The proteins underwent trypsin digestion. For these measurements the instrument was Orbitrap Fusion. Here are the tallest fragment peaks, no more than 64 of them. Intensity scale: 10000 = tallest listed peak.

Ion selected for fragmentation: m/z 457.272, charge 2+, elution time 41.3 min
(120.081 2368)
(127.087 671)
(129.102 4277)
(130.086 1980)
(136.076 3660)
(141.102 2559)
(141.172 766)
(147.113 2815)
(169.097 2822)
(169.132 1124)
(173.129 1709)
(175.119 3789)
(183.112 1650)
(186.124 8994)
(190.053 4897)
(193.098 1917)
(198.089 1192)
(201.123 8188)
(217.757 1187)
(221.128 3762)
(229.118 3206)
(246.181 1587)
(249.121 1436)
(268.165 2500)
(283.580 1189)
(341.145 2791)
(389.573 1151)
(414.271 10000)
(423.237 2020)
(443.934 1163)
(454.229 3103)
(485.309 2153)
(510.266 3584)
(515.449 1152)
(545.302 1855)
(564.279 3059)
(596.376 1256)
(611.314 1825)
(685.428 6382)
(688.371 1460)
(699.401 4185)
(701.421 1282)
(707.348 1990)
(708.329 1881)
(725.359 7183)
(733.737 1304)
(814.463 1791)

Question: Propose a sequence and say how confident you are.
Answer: VESLAPAVK
P(correct): 99%

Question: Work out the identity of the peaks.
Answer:
* 414.271 = y4
* 201.123 = a2
* 685.428 = y7
* 129.102 = y1-H2O
* 229.118 = b2
* 147.113 = y1
* 268.165 = int. PAV
* 485.309 = y5
* 130.086 = y1-NH3
* 814.463 = y8
* 246.181 = y2

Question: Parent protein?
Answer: Nesprin-1 (Syne1, Q6ZWR6), residues 2898 to 2906.

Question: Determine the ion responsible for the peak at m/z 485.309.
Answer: The m/z 485.309 peak is y5, meaning the last 5 residues (APAVK), charge 1+.

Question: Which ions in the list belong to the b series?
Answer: b2.

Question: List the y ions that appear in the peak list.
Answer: y1, y2, y4, y5, y7 and y8.